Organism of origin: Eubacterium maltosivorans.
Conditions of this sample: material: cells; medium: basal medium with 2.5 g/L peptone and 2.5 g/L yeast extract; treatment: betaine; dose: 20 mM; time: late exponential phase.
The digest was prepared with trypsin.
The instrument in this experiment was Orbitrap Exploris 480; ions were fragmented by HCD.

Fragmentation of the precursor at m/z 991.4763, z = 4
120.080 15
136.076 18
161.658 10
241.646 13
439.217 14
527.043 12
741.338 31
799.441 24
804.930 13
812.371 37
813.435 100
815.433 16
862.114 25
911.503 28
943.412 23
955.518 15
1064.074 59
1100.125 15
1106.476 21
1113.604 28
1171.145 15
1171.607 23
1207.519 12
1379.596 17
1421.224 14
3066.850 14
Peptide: EILRPVNRFEGNSIPVSAFVDNEDGTYMAGSSAYEK [very likely]
Modifications: none; Calculated mass: 3961.8792 Da; Precursor mass error: -0.8 ppm; Intensity explained: 72%; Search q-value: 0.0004; Source protein: Pyruvate:ferredoxin oxidoreductase (nifJ, A0A4P9C5U9); Position in protein: 641-676; Taxon: Eubacterium maltosivorans
Marked peaks:
120.08 → F immonium
136.08 → Y immonium
439.22 → y3
741.34 → y7
804.93 → b14-NH3++
812.37 → y8
813.44 → b14++
862.11 → b23+++
911.50 → b16++
943.41 → y9
1064.07 → b19++
1106.48 → y10
1113.60 → b20++
1207.52 → y11
1379.60 → y13